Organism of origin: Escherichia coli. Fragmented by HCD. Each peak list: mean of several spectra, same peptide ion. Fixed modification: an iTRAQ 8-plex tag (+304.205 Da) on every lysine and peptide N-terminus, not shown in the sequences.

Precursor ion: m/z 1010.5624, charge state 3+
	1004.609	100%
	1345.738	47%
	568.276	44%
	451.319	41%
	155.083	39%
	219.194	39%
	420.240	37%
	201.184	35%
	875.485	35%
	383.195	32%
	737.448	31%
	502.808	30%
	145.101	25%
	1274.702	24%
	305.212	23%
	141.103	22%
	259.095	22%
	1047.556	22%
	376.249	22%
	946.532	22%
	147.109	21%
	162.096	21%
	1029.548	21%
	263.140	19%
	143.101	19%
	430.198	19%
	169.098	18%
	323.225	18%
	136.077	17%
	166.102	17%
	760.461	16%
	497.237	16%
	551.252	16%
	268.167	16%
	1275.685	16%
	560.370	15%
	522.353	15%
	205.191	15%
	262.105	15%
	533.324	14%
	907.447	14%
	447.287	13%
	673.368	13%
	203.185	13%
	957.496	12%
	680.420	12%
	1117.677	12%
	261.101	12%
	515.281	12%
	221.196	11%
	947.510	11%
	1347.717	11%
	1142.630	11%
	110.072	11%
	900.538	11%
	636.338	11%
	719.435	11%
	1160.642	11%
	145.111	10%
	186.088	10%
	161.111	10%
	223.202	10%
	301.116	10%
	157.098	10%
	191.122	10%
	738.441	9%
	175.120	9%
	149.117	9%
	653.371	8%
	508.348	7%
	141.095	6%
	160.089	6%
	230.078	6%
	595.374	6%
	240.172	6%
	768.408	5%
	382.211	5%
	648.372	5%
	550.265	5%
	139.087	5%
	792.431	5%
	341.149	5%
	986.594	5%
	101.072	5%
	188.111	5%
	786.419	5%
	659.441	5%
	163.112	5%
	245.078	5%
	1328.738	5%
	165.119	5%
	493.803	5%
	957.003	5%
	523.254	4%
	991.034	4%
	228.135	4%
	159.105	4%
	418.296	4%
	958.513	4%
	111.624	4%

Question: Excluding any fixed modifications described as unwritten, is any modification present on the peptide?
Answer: Negative.

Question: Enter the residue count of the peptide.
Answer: A total of 25 residues.

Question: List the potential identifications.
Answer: DLNLDATINAPGLDNALPGLGGTAK
Match confidence: 99%

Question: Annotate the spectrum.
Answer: 228.135 is internal-GLG, 268.167 is internal-PGL, 301.116 is internal-DNA, 305.212 is whole tag, 382.211 is internal-PGLGG, 383.195 is internal-PGLD, 420.240 is b1, 451.319 is y1, 493.803 is y8-H2O++, 497.237 is internal-PGLDN, 502.808 is y8++, 522.353 is y2, 533.324 is b2, 568.276 is internal-PGLDNA, 680.420 is y4, 719.435 is y5-H2O, 737.448 is y5, 738.441 is y5 13C, 760.461 is b4, 875.485 is b5, 946.532 is b6, 986.594 is y8-H2O, 1004.609 is y8, 1029.548 is b7-H2O, 1047.556 is b7, 1117.677 is y9, 1142.630 is b8-H2O, 1160.642 is b8, 1274.702 is b9, 1275.685 is b9 13C, 1328.738 is b10-NH3, 1345.738 is b10

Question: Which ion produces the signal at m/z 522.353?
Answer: What appears at m/z 522.353 is y2, namely the last 2 residues (AK), charge 1+.